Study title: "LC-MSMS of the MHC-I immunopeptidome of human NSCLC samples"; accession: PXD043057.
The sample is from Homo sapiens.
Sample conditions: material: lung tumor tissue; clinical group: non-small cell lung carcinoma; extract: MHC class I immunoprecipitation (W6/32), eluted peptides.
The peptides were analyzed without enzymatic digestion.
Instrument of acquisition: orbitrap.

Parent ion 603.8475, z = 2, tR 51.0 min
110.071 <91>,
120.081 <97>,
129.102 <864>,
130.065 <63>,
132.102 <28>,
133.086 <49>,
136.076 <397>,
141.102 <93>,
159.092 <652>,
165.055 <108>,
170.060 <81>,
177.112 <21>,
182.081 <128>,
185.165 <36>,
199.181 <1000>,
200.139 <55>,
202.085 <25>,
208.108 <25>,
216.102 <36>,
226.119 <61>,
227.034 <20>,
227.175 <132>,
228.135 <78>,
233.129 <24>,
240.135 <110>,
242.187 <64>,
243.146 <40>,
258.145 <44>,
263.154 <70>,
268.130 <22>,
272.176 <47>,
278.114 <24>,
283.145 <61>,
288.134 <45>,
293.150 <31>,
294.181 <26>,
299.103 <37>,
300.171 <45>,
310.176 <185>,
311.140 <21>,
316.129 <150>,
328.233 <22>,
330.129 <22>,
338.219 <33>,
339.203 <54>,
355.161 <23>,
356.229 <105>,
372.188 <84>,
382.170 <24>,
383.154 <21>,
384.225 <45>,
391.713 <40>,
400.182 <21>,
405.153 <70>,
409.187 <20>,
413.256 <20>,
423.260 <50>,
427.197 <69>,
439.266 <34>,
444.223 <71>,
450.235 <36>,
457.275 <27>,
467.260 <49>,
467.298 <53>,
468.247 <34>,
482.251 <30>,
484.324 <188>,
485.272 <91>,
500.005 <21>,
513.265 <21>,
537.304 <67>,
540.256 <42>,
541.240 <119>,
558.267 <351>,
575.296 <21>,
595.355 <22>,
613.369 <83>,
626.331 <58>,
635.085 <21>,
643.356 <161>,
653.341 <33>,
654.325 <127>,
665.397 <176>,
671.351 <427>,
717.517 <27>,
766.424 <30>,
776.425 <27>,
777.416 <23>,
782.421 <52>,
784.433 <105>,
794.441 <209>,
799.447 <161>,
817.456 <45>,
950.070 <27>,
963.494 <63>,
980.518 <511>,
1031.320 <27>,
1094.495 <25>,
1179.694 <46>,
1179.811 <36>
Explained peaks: 182.081 -> y1, 310.176 -> y2, 423.260 -> y3, 537.304 -> y4, 665.397 -> y5, 794.441 -> y6, 980.518 -> y7, 227.175 -> b2, 413.256 -> b3, 784.433 -> b6, 293.150 -> y2-NH3, 776.425 -> y6-H2O, 777.416 -> y6-NH3, 963.494 -> y7-NH3, 482.251 -> y7-NH3++, 766.424 -> b6-H2O, 199.181 -> a2, 356.229 -> internal-KNL, 372.188 -> internal-EKN, 444.223 -> internal-WEK, 484.324 -> internal-KNLK, 485.272 -> internal-EKNL, 558.267 -> internal-WEKN, 136.076 -> imm Y, 159.092 -> imm W
Sequences that fit:
#1 LIWEKNLKY: confident
Modifications: none | Elemental formula: C59H91N13O14 | Matched intensity: 49% | Bond coverage: 7 of 8 | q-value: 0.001 | Source protein: Cathepsin K (CTSK, P43235) | Location: 48-56 | Protein's organism: Homo sapiens | Neutral mass: 1205.680 Da | Residues whose order the peaks leave open: none